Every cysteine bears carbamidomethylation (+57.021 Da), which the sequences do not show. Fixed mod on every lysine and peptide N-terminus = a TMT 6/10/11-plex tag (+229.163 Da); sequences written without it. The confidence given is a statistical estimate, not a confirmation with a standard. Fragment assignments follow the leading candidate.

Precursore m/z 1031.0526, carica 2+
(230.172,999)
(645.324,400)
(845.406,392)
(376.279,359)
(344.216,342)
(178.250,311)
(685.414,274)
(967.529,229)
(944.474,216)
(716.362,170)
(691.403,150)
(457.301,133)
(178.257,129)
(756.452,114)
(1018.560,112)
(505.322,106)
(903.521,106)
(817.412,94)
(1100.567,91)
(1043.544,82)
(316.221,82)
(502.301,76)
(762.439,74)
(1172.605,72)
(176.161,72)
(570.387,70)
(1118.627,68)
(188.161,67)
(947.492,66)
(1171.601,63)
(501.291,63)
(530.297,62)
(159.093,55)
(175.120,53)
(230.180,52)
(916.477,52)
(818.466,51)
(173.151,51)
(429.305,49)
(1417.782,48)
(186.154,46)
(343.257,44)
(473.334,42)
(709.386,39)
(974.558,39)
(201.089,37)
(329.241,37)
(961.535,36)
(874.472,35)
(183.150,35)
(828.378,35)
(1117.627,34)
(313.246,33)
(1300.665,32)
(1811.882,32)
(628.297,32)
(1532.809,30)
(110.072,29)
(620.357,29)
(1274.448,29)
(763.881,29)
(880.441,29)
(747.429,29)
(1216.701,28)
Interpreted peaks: 376.279 (y1 +K), 505.322 (y2 +E), 691.403 (y3 +W), 762.439 (y4 +A), 961.535 (y6 +AQ), 1018.560 (y7 +G), 1117.627 (y8 +V), 1216.701 (y9 +V), 344.216 (b1 +N), 530.297 (b2 +W), 645.324 (b3 +D), 716.362 (b4 +A), 845.406 (b5 +E), 944.474 (b6 +V), 1043.544 (b7 +V), 1100.567 (b8 +G), 1171.601 (b9 +A), 628.297 (b3-NH3), 828.378 (b5-NH3), 316.221 (a1), 502.301 (a2), 817.412 (a5), 916.477 (a6), 201.089 (internal AE), 159.093 (immonium W), 230.172 (whole tag), 1172.605 (b9 iso1)
Proposed peptide: NWDAEVVGAQAWEK
Conf.: almost certain
Alternative assignments: none found
Matched intensity: 62%; Cleavages seen: 13 of 13; Species: Desulfitobacterium hafniense; Order not fixed by the main ion series: none

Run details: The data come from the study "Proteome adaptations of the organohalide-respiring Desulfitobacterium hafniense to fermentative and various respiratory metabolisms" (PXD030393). The sample derives from Desulfitobacterium hafniense DCB-2. Sample details: strain: DCB-2; material: cells; extract: OFF-Gel peptide fraction; fraction: 01. For digestion, trypsin was used. Instrument = Orbitrap Fusion Lumos; fragmentation = HCD.